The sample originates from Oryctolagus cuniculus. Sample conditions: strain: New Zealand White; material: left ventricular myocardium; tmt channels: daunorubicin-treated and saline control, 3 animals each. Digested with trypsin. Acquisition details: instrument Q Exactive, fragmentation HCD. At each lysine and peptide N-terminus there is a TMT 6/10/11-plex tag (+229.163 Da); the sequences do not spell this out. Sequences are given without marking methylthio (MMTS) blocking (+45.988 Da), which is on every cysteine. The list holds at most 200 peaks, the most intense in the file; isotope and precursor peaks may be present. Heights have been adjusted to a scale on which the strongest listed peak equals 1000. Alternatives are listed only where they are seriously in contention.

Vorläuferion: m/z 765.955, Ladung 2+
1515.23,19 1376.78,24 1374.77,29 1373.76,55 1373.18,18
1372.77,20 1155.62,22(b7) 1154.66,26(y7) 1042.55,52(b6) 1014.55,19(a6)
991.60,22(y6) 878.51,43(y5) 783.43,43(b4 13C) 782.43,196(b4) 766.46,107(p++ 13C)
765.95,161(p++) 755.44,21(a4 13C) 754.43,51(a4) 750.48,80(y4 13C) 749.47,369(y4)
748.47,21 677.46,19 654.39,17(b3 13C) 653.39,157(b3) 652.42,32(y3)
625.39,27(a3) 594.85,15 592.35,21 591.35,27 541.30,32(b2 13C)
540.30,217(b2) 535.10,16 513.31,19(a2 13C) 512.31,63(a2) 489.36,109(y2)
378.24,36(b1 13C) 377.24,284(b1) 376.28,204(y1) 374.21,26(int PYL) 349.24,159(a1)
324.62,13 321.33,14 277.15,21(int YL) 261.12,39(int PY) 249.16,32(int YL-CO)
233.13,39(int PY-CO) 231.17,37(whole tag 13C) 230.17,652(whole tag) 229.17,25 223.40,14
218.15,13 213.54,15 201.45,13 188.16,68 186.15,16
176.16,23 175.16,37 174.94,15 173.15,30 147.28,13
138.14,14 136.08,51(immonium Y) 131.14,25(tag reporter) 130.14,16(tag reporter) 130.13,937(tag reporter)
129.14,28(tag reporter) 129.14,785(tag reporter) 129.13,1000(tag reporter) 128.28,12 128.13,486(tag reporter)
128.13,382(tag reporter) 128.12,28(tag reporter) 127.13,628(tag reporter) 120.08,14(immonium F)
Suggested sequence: FYLEPYLK (secure, 99%)
Modifications: only the fixed ones
Formula: C71[13C]8H117N11[15N]2O17
Calculated monoisotopic mass: 1529.8899 Da
Measured neutral mass: 1529.895 Da
Residues whose order the peaks leave open: none